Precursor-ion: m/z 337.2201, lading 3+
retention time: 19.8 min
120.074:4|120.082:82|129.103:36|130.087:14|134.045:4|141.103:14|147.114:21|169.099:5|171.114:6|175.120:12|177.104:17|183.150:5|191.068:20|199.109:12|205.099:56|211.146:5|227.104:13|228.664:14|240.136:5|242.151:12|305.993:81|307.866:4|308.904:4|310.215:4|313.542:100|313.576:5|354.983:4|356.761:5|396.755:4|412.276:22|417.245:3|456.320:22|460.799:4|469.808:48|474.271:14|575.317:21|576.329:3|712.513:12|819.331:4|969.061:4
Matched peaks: y1-H2O+ (129.103), y1-NH3+ (130.087), a2+ (141.103), y1+ (147.114), b2+ (169.099), y4++ (228.664), PLV internal (310.215), y8+++ (313.542), y6++ (356.761), y7-H2O++ (412.276), y4+ (456.320), y8-H2O++ (460.799), y8++ (469.808), y6+ (712.513)
Rank 1: APEKKPLVK (0.99)
Chemical formula: C47H84N12O12; Calculated monoisotopic mass: 1008.6332 Da; Error: +5.2 ppm; Precursor neutral mass: 1008.638 Da

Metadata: Organism(s): Homo sapiens. The enzyme used for digestion was trypsin. Precursors were fragmented using HCD.